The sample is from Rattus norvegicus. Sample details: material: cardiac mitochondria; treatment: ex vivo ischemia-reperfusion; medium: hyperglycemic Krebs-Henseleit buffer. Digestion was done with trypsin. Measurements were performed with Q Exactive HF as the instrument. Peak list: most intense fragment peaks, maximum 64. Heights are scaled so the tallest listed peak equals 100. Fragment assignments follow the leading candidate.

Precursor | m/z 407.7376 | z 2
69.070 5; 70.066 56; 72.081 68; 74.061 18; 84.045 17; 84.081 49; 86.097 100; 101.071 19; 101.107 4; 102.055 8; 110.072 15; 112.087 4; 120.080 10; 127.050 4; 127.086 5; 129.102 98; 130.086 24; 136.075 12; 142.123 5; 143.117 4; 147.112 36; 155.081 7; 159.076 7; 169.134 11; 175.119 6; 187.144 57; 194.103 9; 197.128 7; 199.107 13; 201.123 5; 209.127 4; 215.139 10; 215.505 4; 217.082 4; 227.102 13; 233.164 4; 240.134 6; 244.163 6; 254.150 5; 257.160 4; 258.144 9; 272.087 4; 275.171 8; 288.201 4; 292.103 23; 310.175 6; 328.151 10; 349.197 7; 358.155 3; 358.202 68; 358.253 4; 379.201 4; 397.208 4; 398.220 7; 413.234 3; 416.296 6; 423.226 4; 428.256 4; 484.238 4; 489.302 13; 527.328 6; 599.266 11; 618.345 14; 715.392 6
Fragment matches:
  147.11 y1 +K
  275.17 y2 +Q
  489.30 y4 +TI
  618.35 y5 +E
  715.39 y6 +P
  358.20 y6^2
  197.13 b2 +VP
  129.10 y1-H2O
  130.09 y1-NH3
  257.16 y2-H2O
  258.14 y2-NH3
  349.20 y6-H2O^2
  169.13 a2
  187.14 internal TI-CO
  199.11 internal PE-CO
  215.14 internal TI
  227.10 internal PE
  328.15 internal PET
  70.07 imm. P
  72.08 imm. V
  74.06 imm. T
  84.05 imm. E-H2O
  84.08 imm. K-NH3
  86.10 imm. L/I
  101.07 imm. Q
  101.11 imm. K
  102.06 imm. E
Sequence: VPETIQK
Posterior probability: 98%
Molecular formula: C36H63N9O12
Calculated mass: 813.4596 Da
Precursor error: +1.3 ppm
Explained intensity: 77%
Cleavages seen: 5 of 6
From protein: GTP:AMP phosphotransferase AK3, mitochondrial (Ak3, P29411)
Taxon: Rattus norvegicus
Order not shown by the fragments: T4-I5